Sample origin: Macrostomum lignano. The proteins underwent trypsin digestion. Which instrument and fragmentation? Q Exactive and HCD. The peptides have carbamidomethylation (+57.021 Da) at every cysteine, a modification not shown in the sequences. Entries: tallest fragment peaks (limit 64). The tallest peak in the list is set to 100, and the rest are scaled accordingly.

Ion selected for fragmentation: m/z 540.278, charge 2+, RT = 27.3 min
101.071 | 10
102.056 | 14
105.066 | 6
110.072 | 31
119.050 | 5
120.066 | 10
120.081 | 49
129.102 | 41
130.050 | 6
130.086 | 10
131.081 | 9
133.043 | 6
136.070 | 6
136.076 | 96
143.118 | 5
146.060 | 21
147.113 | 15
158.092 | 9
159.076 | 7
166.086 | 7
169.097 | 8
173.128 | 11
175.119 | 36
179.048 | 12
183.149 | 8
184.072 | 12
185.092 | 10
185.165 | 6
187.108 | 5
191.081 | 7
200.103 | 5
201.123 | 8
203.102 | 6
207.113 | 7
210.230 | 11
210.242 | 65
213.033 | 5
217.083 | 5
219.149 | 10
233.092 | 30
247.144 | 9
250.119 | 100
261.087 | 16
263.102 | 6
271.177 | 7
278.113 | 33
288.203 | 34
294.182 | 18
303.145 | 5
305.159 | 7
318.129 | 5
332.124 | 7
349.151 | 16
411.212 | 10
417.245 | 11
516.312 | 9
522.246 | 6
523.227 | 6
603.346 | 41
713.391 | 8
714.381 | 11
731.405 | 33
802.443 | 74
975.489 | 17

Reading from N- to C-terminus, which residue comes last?
The residue is arginine (R).

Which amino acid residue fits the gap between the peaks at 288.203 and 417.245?
The step is 129.042; glutamate (E) has residue mass 129.043 and matches it.

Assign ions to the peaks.
- Imm-Q, 101.071
- Imm-E, 102.056
- Imm-Y, 136.076
- y1-NH3+, 158.092
- int(SV-H2O), 169.097
- y1+, 175.119
- int(SV), 187.108
- int(AQ), 200.103
- a2+, 250.119
- b2-NH3+, 261.087
- y2-NH3+, 271.177
- b2+, 278.113
- y2+, 288.203
- b3-NH3+, 332.124
- b3+, 349.151
- y3+, 417.245
- y4+, 516.312
- y5+, 603.346
- y6-H2O+, 713.391
- y6-NH3+, 714.381
- y6+, 731.405
- y7+, 802.443

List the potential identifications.
#1 NYAQSVELR [0.99]